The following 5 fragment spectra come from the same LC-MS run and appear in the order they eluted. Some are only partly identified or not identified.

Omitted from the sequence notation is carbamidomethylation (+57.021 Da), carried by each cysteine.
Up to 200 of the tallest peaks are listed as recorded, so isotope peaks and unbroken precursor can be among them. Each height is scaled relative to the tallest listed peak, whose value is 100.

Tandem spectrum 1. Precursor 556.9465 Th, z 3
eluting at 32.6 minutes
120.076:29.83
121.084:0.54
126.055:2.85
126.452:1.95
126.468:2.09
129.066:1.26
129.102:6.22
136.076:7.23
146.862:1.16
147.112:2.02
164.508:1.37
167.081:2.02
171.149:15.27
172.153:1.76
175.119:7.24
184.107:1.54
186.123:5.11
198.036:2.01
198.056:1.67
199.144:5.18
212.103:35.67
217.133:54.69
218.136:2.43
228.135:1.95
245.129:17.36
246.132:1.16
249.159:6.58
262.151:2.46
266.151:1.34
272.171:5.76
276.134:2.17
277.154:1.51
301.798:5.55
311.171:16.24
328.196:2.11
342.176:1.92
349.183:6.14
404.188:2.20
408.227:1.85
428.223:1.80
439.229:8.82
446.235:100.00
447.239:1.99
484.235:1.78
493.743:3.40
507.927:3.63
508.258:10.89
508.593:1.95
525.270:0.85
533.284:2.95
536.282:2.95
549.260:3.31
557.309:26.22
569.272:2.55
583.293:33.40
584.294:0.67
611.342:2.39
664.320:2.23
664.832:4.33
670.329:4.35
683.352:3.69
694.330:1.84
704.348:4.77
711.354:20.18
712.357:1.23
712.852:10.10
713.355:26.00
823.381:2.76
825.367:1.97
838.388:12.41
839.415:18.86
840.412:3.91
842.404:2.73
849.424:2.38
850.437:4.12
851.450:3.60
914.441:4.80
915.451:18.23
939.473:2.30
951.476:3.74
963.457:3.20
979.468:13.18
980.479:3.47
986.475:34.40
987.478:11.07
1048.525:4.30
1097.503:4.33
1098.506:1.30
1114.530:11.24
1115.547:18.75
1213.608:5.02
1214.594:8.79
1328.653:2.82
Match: FPPNVQFQQHPSSR [99%]
Elemental formula: C75H109N23O21
Theoretical neutral mass: 1667.8168 Da
Share of listed intensity explained: 59%
Backbone bonds with an ion: 13 of 13
From protein: Uncharacterized protein (SMACR_05766, A0A8S8ZQQ4)
Precursor neutral mass: 1667.818 Da
Fragment matches:
* 446.235 = y4
* 217.133 = a2
* 212.103 = int PN
* 986.475 = y8
* 583.293 = y5
* 711.354 = y6
* 839.415 = y7
* 245.129 = b2
* 311.171 = int PNV
* 1114.530 = y9
* 987.478 = y8 M+1
* 712.852 = y12^2+
* 439.229 = int PNVQ
* 175.119 = y1
* 349.183 = y3
* 1213.608 = y10
* 704.348 = b12^2+
* 1097.503 = y9-NH3
* 840.412 = y7 M+1
* 683.352 = b6
* 507.927 = y13^3+
* 493.743 = y8^2+
* 549.260 = y9-NH3^2+
* 536.282 = int PPNVQ
* 262.151 = y2
* 218.136 = a2 M+1
* 664.320 = y11^2+
* 276.134 = int QF
* 447.239 = y4 M+1
* 228.135 = int VQ
* 342.176 = b3
* 408.227 = int PPNV
* 694.330 = y6-NH3
* 428.223 = y4-H2O
* 184.107 = int PN-CO
* 1098.506 = y9-NH3 M+1
* 712.357 = y6 M+1
* 246.132 = b2 M+1
* 584.294 = y5 M+1

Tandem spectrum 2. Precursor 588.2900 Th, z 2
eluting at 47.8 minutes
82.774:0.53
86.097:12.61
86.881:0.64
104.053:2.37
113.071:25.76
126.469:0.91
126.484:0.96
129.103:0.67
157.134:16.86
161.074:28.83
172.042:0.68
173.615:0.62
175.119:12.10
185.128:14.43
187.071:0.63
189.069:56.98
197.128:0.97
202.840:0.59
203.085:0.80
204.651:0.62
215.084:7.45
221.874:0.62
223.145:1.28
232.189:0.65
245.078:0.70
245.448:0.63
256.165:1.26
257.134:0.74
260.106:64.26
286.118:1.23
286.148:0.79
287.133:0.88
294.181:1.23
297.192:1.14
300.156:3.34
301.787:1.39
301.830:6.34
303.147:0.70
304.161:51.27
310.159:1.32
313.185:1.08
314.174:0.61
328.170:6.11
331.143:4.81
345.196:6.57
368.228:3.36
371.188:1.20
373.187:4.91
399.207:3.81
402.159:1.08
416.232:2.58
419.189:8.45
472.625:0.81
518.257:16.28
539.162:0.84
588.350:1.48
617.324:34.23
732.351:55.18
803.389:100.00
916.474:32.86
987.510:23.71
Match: MGAGRGREEGR [80%] or another sequence or form [20%]
Precursor neutral mass: 1174.565 Da
Fragment matches:
* 260.106 = b3
* 189.069 = b2
* 916.474 = y8
* 161.074 = a2
* 987.510 = y9
* 175.119 = y1
* 104.053 = imm(M)

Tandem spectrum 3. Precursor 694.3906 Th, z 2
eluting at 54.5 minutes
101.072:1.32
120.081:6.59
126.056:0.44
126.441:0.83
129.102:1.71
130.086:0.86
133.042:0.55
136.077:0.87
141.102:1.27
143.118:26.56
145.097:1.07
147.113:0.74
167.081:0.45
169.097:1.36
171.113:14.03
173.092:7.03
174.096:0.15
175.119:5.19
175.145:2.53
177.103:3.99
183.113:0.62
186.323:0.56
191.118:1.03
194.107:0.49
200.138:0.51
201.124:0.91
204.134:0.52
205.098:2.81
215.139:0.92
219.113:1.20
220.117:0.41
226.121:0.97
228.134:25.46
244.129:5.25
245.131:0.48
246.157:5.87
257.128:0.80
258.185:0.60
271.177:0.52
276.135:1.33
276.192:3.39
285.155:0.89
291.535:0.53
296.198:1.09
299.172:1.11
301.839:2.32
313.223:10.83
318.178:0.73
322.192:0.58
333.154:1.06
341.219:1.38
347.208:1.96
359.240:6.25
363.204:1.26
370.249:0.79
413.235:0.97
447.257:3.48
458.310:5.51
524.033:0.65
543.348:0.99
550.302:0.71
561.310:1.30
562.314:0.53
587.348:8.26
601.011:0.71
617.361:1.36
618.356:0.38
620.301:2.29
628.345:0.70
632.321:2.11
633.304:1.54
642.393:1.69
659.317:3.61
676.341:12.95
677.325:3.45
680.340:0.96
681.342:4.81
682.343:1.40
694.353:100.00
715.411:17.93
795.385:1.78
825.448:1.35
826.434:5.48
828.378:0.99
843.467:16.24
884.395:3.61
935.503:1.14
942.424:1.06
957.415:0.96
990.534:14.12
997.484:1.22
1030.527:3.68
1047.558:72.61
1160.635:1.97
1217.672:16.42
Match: AVGIGFQQEVLAR [99%]
Elemental formula: C62H102N18O18
Theoretical neutral mass: 1386.7619 Da
Share of listed intensity explained: 56%
Backbone bonds with an ion: 11 of 12
From protein: 3-phytase (SMACR_02975, A0A8S8ZYR7)
Precursor neutral mass: 1386.767 Da
Fragment matches:
* 1047.558 = y9
* 143.118 = a2
* 228.134 = b3
* 715.411 = y6
* 1217.672 = y11
* 843.467 = y7
* 990.534 = y8
* 171.113 = b2
* 313.223 = a4
* 587.348 = y5
* 120.081 = imm(F)
* 359.240 = y3
* 246.157 = y2
* 458.310 = y4
* 826.434 = y7-NH3
* 175.119 = y1
* 1030.527 = y9-NH3
* 1160.635 = y10
* 341.219 = b4
* 825.448 = y7-H2O
* 276.135 = int FQ
* 101.072 = imm(Q)
* 333.154 = int GFQ
* 413.235 = y7-H2O^2+
* 200.138 = a3
Likely interfering peptide: GFLEM(ox)YGELEGK [z=2] - y1 147.113, y2 204.134, b2 205.098, b3 318.178, y6 632.321, y7 795.385, y8 942.424

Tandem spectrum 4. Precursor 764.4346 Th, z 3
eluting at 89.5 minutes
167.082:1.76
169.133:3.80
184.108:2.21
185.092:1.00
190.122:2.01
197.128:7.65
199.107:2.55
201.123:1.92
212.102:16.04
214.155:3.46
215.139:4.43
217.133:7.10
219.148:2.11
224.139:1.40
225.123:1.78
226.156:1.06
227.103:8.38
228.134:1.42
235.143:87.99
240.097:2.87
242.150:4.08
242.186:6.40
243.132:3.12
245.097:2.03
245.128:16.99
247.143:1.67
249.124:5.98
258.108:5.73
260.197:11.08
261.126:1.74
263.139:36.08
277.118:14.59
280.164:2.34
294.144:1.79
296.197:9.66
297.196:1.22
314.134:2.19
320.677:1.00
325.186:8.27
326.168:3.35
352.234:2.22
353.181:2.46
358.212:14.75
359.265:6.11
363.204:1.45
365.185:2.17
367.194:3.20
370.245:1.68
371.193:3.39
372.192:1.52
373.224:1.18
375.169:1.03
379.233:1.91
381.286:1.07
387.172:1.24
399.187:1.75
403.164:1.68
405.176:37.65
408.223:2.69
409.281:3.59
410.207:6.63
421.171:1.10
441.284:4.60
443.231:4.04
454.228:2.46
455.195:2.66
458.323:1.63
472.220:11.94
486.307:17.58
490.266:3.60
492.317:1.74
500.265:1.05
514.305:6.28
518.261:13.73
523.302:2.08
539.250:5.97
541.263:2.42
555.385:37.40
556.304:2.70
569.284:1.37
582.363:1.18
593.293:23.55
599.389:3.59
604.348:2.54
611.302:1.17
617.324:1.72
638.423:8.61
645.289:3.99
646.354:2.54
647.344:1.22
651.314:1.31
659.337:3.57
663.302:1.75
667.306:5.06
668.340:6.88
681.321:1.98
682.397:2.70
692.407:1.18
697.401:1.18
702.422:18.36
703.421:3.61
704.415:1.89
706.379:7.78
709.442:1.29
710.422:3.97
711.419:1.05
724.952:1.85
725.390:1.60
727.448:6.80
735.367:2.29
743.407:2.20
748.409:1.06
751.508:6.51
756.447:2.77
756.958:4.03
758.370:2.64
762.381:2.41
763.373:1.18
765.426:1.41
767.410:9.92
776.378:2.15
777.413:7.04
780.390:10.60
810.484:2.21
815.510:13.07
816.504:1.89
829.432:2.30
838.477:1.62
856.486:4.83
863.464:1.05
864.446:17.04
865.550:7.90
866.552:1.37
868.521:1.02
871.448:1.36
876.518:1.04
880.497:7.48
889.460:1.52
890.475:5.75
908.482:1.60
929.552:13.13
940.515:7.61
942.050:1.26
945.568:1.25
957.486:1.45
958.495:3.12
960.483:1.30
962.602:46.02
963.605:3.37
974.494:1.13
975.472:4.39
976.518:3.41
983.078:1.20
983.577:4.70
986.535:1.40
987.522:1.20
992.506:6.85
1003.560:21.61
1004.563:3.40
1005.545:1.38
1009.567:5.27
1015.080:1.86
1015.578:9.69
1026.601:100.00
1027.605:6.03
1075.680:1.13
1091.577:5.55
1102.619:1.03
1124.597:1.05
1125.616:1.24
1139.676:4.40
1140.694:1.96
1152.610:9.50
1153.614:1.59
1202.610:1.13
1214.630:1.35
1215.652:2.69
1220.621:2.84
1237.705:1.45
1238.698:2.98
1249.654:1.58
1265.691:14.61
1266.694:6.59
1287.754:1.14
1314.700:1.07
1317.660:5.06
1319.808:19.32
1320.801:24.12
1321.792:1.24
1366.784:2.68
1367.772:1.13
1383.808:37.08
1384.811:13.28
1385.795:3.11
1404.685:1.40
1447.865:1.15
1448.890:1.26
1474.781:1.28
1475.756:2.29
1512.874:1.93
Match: YVFEQLKPFLPNIM(ox)PVVIK [99%]
Elemental formula: C112H175N23O26S
Theoretical neutral mass: 2290.2799 Da
Share of listed intensity explained: 70%
Backbone bonds with an ion: 15 of 18
From protein: Importin N-terminal domain-containing protein (SMACR_02551, A0A8S8ZGY0)
Precursor neutral mass: 2290.282 Da
Fragment matches:
* 1026.601 = y9
* 235.143 = a2
* 962.602 = y9-CH4SO
* 405.176 = int FEQ
* 555.385 = y5
* 1383.808 = y12
* 263.139 = b2
* 1320.801 = y12-CH4SO M+1
* 1319.808 = y12-CH4SO
* 702.422 = y6
* 486.307 = int LKPF
* 245.128 = b2-H2O
* 212.102 = int PN
* 358.212 = int PFL
* 1265.691 = b10
* 277.118 = int FE
* 518.261 = int FEQL
* 1384.811 = y12 M+1
* 929.552 = y8
* 815.510 = y7
* 472.220 = int PNIM(ox)
* 260.197 = y2
* 780.390 = b6
* 296.197 = int PVV
* 1152.610 = b9
* 638.423 = y6-CH4SO
* 325.186 = int LPN
* 865.550 = y8-CH4SO
* 197.128 = int PV
* 880.497 = a7
* 668.340 = int PNIM(ox)PV
* 410.207 = b3
* 1266.694 = b10 M+1
* 751.508 = y7-CH4SO
* 242.186 = y2-H2O
* 359.265 = y3
* 1027.605 = y9 M+1
* 249.124 = int FE-CO
* 539.250 = b4
* 890.475 = b7-H2O
* 258.108 = int EQ
* 1009.567 = y9-NH3
* 667.306 = b5
* 1139.676 = y10
* 242.150 = int QL
* 443.231 = int M(ox)PVV
* 169.133 = int PV-CO
* 703.421 = y6 M+1
* 409.281 = int PVVI
* 214.155 = int QL-CO
* 371.193 = int EQL
* 963.605 = y9-CH4SO M+1
* 240.097 = int EQ-H2O
* 756.447 = y13^2+
* 682.397 = int PFLPNI
* 1366.784 = y12-NH3
* 353.181 = int EQL-H2O
* 762.381 = b6-H2O
* 184.108 = int PN-CO
* 219.148 = int VF-CO
* 245.097 = int M(ox)P
* 1015.080 = y17^2+
* 261.126 = int IM(ox)
* 370.245 = int QLK
* 247.143 = int VF
* 908.482 = b7
* 1153.614 = b9 M+1
* 1237.705 = a10
* 228.134 = int NI
* 1005.545 = b8
* 866.552 = y8-CH4SO M+1
* 983.078 = y17-CH4SO^2+
* 987.522 = b8-H2O
* 692.407 = y12^2+
* 373.224 = int KPF
* 1075.680 = y10-CH4SO
* 226.156 = int KP
* 375.169 = int NIM(ox)
Likely interfering peptide: ELFSADLLSPEVQSALPEGYK [z=3] - b2 243.132, y5 593.293, b6 663.302, y6 706.379, b7 776.378, y7 777.413, y8 864.446, b8 889.460, y9 992.506, y10 1091.577, y11 1220.621, y12 1317.660

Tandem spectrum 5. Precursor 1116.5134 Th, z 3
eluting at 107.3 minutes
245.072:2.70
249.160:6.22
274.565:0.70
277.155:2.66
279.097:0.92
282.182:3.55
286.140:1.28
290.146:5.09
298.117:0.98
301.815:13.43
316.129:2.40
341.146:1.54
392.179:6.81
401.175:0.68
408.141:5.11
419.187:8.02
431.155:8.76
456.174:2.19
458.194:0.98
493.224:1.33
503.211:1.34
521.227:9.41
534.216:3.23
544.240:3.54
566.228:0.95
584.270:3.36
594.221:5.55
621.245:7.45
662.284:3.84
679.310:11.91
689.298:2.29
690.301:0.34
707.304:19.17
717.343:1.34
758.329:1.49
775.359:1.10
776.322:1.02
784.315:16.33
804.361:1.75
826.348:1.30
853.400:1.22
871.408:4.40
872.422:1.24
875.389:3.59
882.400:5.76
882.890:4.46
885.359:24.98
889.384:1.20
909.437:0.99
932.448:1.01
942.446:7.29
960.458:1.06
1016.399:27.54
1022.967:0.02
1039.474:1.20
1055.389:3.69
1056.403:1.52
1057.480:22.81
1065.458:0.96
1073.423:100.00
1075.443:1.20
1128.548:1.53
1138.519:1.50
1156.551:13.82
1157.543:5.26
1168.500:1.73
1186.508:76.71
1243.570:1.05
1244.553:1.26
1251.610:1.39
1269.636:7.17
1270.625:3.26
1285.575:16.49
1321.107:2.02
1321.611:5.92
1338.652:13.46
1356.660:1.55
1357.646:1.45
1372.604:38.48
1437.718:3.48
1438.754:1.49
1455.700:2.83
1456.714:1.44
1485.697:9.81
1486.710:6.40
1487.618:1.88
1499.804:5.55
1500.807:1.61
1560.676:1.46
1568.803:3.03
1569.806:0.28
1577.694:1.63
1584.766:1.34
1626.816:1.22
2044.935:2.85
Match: LYDEWPAGDDKSSLADVLSVIGMTYSDEDR [99%]
Elemental formula: C145H219N35O54S
Theoretical neutral mass: 3346.5187 Da
Share of listed intensity explained: 75%
Backbone bonds with an ion: 22 of 29
From protein: 26S proteasome regulatory subunit RPN1 (SMACR_04798, A0A8S9A7L0)
Precursor neutral mass: 3346.518 Da
Fragment matches:
* 1073.423 = y9
* 1186.508 = y10
* 1372.604 = y12
* 1016.399 = y8
* 885.359 = y7
* 707.304 = b5
* 1285.575 = y11
* 784.315 = y6
* 679.310 = a5
* 1485.697 = y13
* 521.227 = b4
* 431.155 = int DEW
* 419.187 = y3
* 621.245 = y5
* 942.446 = y17^2+
* 392.179 = b3
* 1486.710 = y13 M+1
* 249.160 = a2
* 1321.611 = y25^2+ M+1
* 882.400 = b16^2+
* 594.221 = int YDEW
* 408.141 = int YDE
* 290.146 = y2
* 1055.389 = y9-H2O
* 875.389 = b7
* 584.270 = int PAGDDK
* 534.216 = y4
* 2044.935 = b19-H2O
* 277.155 = b2
* 316.129 = int EW
* 689.298 = b12^2+
* 456.174 = int PAGDD
* 1321.107 = y25^2+
* 804.361 = b6
* 1168.500 = y10-H2O
* 1577.694 = b14
* 341.146 = int PAGD
* 1560.676 = b14-NH3
* 1584.766 = y14
* 503.211 = b4-H2O
* 286.140 = int ADV
* 298.117 = int EW-H2O
* 279.097 = int YD
* 401.175 = y3-H2O
* 1022.967 = b19-H2O^2+

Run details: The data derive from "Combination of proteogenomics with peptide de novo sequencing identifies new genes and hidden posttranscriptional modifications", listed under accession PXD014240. Organism(s): Sordaria macrospora. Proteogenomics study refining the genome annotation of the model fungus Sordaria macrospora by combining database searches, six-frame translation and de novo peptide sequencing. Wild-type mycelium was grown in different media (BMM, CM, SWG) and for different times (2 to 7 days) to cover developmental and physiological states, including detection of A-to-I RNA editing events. Recorded for this sample: strain: R19027 (wild type); genotype: wild type; genome: PRJNA391581; material: mycelium; time: 7 days; medium: BMM liquid medium; method: trypsin digestion, pH 8. Digested with trypsin.